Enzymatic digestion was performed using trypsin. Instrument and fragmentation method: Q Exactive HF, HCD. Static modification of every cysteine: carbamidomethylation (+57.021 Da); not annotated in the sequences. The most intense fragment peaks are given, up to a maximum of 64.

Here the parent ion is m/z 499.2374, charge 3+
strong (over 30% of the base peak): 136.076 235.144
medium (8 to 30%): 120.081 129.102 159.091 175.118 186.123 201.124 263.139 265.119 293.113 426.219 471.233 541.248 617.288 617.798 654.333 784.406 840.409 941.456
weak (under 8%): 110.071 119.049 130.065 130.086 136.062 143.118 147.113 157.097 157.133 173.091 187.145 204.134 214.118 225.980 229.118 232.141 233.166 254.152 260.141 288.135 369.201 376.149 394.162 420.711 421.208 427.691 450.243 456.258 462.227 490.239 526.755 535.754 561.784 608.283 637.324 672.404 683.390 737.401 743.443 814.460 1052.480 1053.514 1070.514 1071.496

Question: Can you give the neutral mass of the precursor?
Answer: 1494.690 Da. Working: subtract the proton mass 1.00728 from the m/z, then multiply by 3.

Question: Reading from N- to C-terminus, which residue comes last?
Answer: Arginine, i.e. R.

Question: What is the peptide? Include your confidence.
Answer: YVYETWLDGHGR
Confidence: 0.99

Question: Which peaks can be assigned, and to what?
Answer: y1 +R 175.118 | y2 +G 232.141 | y3 +H 369.201 | y4 +G 426.219 | y5 +D 541.248 | y6 +L 654.333 | y7 +W 840.409 | y7^2 420.711 | y8 +T 941.456 | y8^2 471.233 | y9 +E 1070.514 | y9^2 535.754 | y10^2 +Y 617.288 | b2 +YV 263.139 | y8-H2O^2 462.227 | y9-H2O^2 526.755 | y10-H2O^2 608.283 | b8-H2O 1052.480 | a2 235.144 | internal LD-CO 201.124 | internal LD 229.118 | internal TW-CO 260.141 | internal YE-CO 265.119 | internal TW 288.135 | internal YE 293.113 | internal YET-H2O 376.149 | internal YET 394.162 | imm H 110.071 | imm Y 136.076 | imm W 159.091

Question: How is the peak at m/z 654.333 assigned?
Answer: For m/z 654.333, the assignment is y6: the last 6 residues (LDGHGR), charge 1+.

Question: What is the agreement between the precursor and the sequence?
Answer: The calculated m/z equals 499.2370; accordingly, the error equals +0.8 ppm.

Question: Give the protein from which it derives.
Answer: Poly [ADP-ribose] polymerase (F2P81_001217, A0A6A4TWN9), residues 248 to 259; number of other genes with the same peptide: 1.

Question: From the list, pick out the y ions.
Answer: y1, y2, y3, y4, y5, y6, y7, y8, y9 and y10.